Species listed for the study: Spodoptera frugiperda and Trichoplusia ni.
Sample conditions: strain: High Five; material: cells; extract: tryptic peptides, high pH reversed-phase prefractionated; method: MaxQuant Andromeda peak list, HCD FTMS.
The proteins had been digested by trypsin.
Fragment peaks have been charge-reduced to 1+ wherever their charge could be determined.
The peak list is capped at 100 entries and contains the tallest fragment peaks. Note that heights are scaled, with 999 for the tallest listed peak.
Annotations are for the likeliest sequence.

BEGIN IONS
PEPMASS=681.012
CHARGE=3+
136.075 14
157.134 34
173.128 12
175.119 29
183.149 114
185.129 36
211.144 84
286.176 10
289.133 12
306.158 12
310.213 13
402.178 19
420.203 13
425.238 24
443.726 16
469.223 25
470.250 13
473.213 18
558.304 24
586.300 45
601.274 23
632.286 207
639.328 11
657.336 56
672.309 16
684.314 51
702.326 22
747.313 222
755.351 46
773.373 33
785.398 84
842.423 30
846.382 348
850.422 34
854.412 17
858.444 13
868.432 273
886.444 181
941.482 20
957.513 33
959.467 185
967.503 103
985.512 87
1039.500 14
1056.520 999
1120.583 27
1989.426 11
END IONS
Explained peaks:
- 175.119: y(1) +R
- 306.158: y(2) +M
- 469.223: y(3) +Y
- 632.286: y(4) +Y
- 747.313: y(5) +D
- 846.382: y(6) +V
- 959.467: y(7) +L
- 1056.520: y(8) +P
- 185.129: b(2) +LA
- 286.176: b(3) +T
- 586.300: b(5) +YH
- 657.336: b(6) +A
- 785.398: b(7) +Q
- 886.444: b(8) +T
- 443.726: b(8)++
- 985.512: b(9) +V
- 868.432: b(15)++
- 289.133: y(2)-NH3
- 1039.500: y(8)-NH3
- 639.328: b(6)-H2O
- 967.503: b(9)-H2O
- 157.134: a(2)
- 558.304: a(5)
- 858.444: a(8)
- 957.513: a(9)
- 183.149: internal-PL-CO
- 211.144: internal-PL
- 310.213: internal-VPL
- 402.178: internal-TYH
- 425.238: internal-PLVD
- 473.213: internal-ATYH
- 136.075: immonium Y
Best candidate: LATYHAQTVPLVDYYMR [99%]
Mods: none
Formula: C94H141N23O26S
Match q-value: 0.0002
Source protein: Adenylate kinase (LOC113496813, A0A7E5VUG2)
Taxon: Trichoplusia ni
Measured neutral mass: 2040.014 Da